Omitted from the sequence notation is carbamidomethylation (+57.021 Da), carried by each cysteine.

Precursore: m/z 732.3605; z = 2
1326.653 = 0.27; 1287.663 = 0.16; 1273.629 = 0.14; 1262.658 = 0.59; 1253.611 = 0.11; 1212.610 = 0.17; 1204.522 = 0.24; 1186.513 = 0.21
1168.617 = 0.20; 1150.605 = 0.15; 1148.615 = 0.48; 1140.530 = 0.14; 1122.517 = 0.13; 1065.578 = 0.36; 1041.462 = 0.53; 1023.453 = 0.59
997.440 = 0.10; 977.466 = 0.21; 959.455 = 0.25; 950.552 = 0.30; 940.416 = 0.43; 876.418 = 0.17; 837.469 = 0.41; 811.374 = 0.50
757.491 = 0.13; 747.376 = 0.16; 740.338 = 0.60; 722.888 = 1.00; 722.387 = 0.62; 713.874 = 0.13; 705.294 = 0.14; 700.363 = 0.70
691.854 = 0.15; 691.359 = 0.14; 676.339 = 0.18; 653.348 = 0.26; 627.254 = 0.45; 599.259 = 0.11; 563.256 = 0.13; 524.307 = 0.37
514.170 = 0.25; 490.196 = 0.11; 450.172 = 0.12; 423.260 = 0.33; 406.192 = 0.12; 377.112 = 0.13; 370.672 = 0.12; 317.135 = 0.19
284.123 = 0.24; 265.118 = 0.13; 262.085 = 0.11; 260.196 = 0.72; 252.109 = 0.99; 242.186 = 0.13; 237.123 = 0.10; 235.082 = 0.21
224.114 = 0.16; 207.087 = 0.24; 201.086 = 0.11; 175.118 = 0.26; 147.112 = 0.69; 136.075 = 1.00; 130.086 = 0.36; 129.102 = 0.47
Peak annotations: 136.075 = immonium Y; 252.109 = b2; 260.196 = y2; 700.363 = prec-CH4SO²⁺; 147.112 = y1; 740.338 = b6; 1262.658 = y11-CH4SO; 1023.453 = b9-H2O; 1041.462 = b9; 811.374 = b7; 1148.615 = y10-CH4SO; 129.102 = y1-H2O; 627.254 = b5; 940.416 = b8; 837.469 = y7; 524.307 = y4; 130.086 = y1-NH3; 1065.578 = y9; 423.260 = y3; 950.552 = y8; 1326.653 = y11; 653.348 = y5; 514.170 = b4; 1204.522 = b10; 977.466 = b9-CH4SO; 1186.513 = b10-H2O; 235.082 = b2-NH3; 676.339 = b6-CH4SO; 876.418 = b8-CH4SO; 1212.610 = y10; 747.376 = b7-CH4SO; 224.114 = a2; 1140.530 = b10-CH4SO; 265.118 = internal-TY; 563.256 = b5-CH4SO; 377.112 = internal-NM[Oxidation]D; 242.186 = y2-H2O; 406.192 = b7²⁺; 370.672 = b6²⁺; 450.172 = b4-CH4SO; 599.259 = a5; 262.085 = internal-NM[Oxidation]; 1253.611 = b11-CH4SO; 490.196 = internal-NM[Oxidation]DI; 201.086 = internal-AE; 237.123 = internal-TY-CO
ID: HNM[Oxidation]DILAETYLK
Certainty: firm, 99%
PTMs: oxidation on M3
Elemental formula: C64H102N16O21S
Monoisotopic mass: 1462.7126 Da
Share of listed intensity explained: 78%
Cleavages seen: 11 of 11
Taxon: Flavobacterium johnsoniae
Order not fixed by the main ion series: none

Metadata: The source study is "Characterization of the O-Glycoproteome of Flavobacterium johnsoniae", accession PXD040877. The analysed material came from Flavobacterium johnsoniae UW101. Digestion: trypsin. Data were collected on Orbitrap Fusion Lumos.